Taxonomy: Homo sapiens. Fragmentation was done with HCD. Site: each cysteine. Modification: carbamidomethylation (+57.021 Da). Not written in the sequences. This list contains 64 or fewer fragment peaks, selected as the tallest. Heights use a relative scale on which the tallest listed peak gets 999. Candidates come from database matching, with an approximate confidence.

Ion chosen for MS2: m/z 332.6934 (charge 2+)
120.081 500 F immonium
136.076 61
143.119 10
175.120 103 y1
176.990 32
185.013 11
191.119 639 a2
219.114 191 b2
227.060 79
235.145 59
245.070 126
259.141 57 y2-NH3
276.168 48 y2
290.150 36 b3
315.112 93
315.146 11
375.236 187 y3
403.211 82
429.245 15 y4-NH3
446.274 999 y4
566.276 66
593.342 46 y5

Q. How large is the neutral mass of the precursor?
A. By the relation M = (m/z − 1.00728) × 2, M is 663.372 Da.

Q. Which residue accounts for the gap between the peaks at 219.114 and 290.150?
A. The spacing comes out at 71.036. That corresponds to alanine (A), residue mass 71.037.

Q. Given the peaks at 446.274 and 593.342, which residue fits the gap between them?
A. The peaks are 147.068 apart, matching phenylalanine (F) with residue mass 147.068.

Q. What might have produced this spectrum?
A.
- AFAVTR - 99%

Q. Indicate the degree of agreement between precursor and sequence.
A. By calculation the m/z is 332.6925, which means an error of +2.8 ppm.